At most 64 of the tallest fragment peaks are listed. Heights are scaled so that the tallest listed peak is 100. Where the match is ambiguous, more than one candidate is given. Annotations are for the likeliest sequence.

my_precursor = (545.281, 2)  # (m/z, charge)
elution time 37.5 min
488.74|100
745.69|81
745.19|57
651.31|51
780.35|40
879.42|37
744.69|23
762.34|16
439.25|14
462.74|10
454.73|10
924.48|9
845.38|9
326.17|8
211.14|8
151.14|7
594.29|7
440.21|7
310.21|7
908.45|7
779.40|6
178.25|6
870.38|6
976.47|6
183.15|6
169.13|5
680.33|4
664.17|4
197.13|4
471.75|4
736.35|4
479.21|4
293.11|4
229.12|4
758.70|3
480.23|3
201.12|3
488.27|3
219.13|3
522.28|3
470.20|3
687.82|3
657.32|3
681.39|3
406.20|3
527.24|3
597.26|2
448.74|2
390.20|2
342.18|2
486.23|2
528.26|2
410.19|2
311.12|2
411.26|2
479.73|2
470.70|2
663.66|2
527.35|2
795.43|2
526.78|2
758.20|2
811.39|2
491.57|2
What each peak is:
mz,ion
488.74,y10^2
651.31,y7
780.35,y8
879.42,y9
762.34,y8-H2O
439.25,b4
462.74,b10^2
924.48,b10
326.17,int. PVE
211.14,b2
594.29,y6
440.21,y9^2
310.21,b3
976.47,y10
183.15,a2
169.13,int. PV-CO
197.13,int. PV
229.12,int. VE
201.12,int. VE-CO
681.39,b7
411.26,a4
479.73,y10-H2O^2
795.43,b9
Proposed peptide: LPVEGGKGGEF [99%]
Modified residues: none
Monoisotopic mass: 1088.5502 Da
Backbone bonds with an ion: 8 of 10
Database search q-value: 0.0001
From protein: Midasin (MDN1, Q9NU22)
Protein positions: 1793-1803
Taxon: Homo sapiens
Residues whose order the peaks leave open: G6-K7

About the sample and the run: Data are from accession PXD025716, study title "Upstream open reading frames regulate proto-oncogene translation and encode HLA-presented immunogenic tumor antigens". Material from Homo sapiens was analysed. Experimental condition: material: CD34-enriched hematopoietic progenitor cells from mobilized blood; clinical group: benign (no hematological malignancy); extract: HLA class I peptides (W6/32 immunoaffinity); method: nano-LC-MS/MS, Orbitrap Fusion Lumos, CID, positive. Note that the peptides were measured with no protease digestion. Fragmentation was done with CID.